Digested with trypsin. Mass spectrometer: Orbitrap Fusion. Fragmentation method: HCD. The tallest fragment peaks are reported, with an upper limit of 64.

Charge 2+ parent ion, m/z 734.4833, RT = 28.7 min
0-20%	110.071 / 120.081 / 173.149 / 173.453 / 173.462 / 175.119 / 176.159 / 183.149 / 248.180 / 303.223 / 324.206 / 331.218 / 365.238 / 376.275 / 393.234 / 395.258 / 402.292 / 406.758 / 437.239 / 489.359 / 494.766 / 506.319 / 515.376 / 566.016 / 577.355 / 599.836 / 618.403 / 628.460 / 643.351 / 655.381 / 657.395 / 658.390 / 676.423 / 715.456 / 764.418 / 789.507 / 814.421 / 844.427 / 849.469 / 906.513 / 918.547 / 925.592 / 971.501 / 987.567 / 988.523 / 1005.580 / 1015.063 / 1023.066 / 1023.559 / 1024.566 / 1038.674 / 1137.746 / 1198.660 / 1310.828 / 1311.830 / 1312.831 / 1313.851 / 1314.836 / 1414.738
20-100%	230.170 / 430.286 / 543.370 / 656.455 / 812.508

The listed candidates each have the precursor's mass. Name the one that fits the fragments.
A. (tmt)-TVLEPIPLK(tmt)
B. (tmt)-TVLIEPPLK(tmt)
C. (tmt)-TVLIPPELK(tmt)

Answer: C ((tmt)-TVLIPPELK(tmt)). Per candidate, the matched b and y ions number 8 for A, 11 for B and 13 for C.

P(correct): 99%
Annotation: 812.508 -> y5 | 543.370 -> b3 | 656.455 -> b4 | 230.170 -> cleaved tag | 430.286 -> b2 | 331.218 -> b1 | 376.275 -> y1 | 715.456 -> y4 | 489.359 -> y2 | 925.592 -> y6 | 628.460 -> a4 | 406.758 -> y5^2 | 515.376 -> a3 | 1038.674 -> y7 | 1137.746 -> y8 | 402.292 -> a2 | 618.403 -> y3 | 303.223 -> a1 | 437.239 -> internal-IPPE
Probably co-isolated: (tmt)-YLAVLESPIPEDK(tmt)DR, charge 3, m/z 735.09; its peaks: 175.119 -> y1 | 506.319 -> b2 | 577.355 -> b3 | 676.423 -> b4 | 789.507 -> b5 | 918.547 -> b6 | 988.523 -> y6 | 1005.580 -> b7 | 1198.660 -> y8 | 1414.738 -> y10